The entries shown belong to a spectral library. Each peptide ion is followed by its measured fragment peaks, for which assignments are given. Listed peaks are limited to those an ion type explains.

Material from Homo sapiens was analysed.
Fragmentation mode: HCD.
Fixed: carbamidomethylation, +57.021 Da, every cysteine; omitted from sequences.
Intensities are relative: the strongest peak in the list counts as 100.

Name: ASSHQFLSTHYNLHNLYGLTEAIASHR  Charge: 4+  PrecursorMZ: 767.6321
470.248,100 <y4>
654.367,68 <y6>
583.332,65 <y5>
399.211,46 <y3>
884.459,40 <y8>
783.410,35 <y7>
175.119,28 <y1>
1054.563,23 <y10>
136.076,22 <immonium Y>
110.072,19 <immonium H>
302.134,18 <int(TEA)>
1217.641,17 <y11>
609.324,14 <y11++>
511.230,13 <b5>
231.098,12 <int(TE)>
120.081,11 <immonium F>
143.118,11 <int(GL-CO)>
312.178,9 <y2>
1035.998,9 <b18++>
171.113,8 <int(GL)>
658.296,8 <b6>
334.177,5 <int(LYG)>
771.384,4 <b7>
225.099,4 <int(SH)>
201.124,4 <int(LS)>
1096.525,4 <b10>
Confidence in the match: 99%